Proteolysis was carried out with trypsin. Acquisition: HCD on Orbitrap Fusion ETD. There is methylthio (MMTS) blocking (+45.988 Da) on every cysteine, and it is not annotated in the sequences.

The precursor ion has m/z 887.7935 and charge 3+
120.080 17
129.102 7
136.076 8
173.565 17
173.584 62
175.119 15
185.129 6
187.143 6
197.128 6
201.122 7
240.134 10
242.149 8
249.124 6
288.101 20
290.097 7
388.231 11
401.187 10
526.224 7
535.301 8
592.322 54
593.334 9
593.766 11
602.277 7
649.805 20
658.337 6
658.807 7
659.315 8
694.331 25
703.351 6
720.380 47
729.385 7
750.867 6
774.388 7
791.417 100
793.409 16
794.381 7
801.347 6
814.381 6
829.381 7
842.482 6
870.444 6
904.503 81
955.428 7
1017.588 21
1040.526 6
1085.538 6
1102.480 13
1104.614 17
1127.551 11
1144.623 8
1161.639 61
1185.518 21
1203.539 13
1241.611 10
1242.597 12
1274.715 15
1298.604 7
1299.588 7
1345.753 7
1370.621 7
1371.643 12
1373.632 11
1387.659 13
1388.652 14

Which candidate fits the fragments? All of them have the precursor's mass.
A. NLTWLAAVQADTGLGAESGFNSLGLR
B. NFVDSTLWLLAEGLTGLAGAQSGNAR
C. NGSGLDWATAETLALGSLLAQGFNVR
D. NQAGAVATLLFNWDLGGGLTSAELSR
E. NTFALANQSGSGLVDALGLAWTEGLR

NGSGLDWATAETLALGSLLAQGFNVR, labeled C. Matching b and y ions: 1 for A, 3 for B, 16 for C, 1 for D and 1 for E.

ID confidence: secure
Ion assignments: 120.08 -> immonium F, 175.12 -> y1, 185.13 -> internal LA, 201.12 -> internal SL, 242.15 -> internal ALG, 388.23 -> y3, 526.22 -> b6-H2O, 535.30 -> y4, 592.32 -> y5, 703.35 -> y6-NH3, 720.38 -> y6, 774.39 -> y7-NH3, 791.42 -> y7, 801.35 -> b8, 904.50 -> y8, 955.43 -> b10-H2O, 1017.59 -> y9, 1102.48 -> b11, 1104.61 -> y10, 1144.62 -> y11-NH3, 1161.64 -> y11, 1185.52 -> b12-H2O, 1203.54 -> b12, 1274.72 -> y12, 1298.60 -> b13-H2O, 1299.59 -> b13-NH3, 1345.75 -> y13, 1370.62 -> b14-NH3, 1387.66 -> b14, 1388.65 -> b14 13C